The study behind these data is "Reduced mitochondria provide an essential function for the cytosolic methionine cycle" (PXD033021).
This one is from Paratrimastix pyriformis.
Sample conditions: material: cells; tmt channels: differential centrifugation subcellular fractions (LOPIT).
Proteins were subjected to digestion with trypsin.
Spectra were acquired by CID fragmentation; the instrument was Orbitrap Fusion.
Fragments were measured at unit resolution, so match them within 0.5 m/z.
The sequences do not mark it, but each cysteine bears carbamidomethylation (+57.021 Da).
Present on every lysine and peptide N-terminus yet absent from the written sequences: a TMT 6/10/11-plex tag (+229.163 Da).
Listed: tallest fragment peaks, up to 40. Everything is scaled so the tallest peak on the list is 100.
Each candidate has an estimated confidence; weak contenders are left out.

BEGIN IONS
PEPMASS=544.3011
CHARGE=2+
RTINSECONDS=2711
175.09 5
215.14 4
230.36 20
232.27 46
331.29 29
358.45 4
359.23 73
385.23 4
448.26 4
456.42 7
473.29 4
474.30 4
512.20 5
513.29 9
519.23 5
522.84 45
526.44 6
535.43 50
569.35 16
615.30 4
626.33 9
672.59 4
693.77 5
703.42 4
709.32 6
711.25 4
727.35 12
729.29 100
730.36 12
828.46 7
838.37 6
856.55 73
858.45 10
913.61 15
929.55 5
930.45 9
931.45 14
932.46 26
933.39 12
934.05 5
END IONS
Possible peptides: {"EPIGTEGR": 0.99}
PTMs: only the fixed ones
Formula: C43[13C]4H79N12[15N]O16
Bonds covered: 7 of 7
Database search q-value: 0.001
Protein: Glucose-6-phosphate 1-dehydrogenase (PAPYR_3263, A0ABQ8UN60)
Position in protein: 796-803
Species: Paratrimastix pyriformis
Precursor neutral mass: 1086.588 Da
Order not shown by the fragments: none
Fragment annotation: 175.09 is y1, 215.14 is y2-NH3, 232.27 is y2, 331.29 is a1, 359.23 is b1, 456.42 is b2, 519.23 is y5, 535.43 is precursor-H2O(2+), 569.35 is b3, 615.30 is y6-NH3, 626.33 is b4, 709.32 is b5-H2O, 711.25 is y7-H2O, 727.35 is b5, 729.29 is y7, 730.36 is y7 iso1, 828.46 is a6, 838.37 is b6-H2O, 856.55 is b6, 913.61 is b7